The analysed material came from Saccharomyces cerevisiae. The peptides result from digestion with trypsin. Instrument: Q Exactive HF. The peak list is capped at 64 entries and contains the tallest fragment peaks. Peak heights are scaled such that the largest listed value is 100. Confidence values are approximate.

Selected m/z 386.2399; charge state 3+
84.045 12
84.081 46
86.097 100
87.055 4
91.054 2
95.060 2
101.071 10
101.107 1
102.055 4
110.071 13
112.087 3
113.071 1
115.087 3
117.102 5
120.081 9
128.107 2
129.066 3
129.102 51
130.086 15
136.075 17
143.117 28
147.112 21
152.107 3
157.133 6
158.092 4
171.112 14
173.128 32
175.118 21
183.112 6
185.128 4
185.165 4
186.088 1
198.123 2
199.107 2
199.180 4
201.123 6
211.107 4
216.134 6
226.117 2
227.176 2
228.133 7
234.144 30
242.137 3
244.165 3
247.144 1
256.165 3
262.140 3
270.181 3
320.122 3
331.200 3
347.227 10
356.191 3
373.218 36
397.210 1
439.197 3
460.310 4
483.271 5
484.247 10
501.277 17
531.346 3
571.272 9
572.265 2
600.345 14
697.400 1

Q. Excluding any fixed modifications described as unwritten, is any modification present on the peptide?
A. The answer is no.

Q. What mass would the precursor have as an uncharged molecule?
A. Take the m/z, subtract 1.00728, multiply what remains by 3, and you get 1155.698 Da.

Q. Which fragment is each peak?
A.
| m/z | ion |
|---|---|
| 84.045 | imm. Q-NH3 |
| 84.081 | imm. K-NH3 |
| 86.097 | imm. L/I |
| 101.071 | imm. Q |
| 101.107 | imm. K |
| 129.102 | y1-H2O |
| 130.086 | y1-NH3 |
| 147.112 | y1 |
| 216.134 | y2-H2O |
| 234.144 | y2 |
| 256.165 | int AAI |
| 347.227 | y3 |
| 460.310 | y4 |
| 531.346 | y5 |
| 697.400 | b7 |

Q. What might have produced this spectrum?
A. IKQGQAAIISK
Est. probability: 99%
Other candidates: none in contention
Probable co-eluting peptide: GLVQPTR (2+, m/z 385.73): b2 171.112, y1 175.118, b3 270.181, y3 373.218, y4 501.277, y5 600.345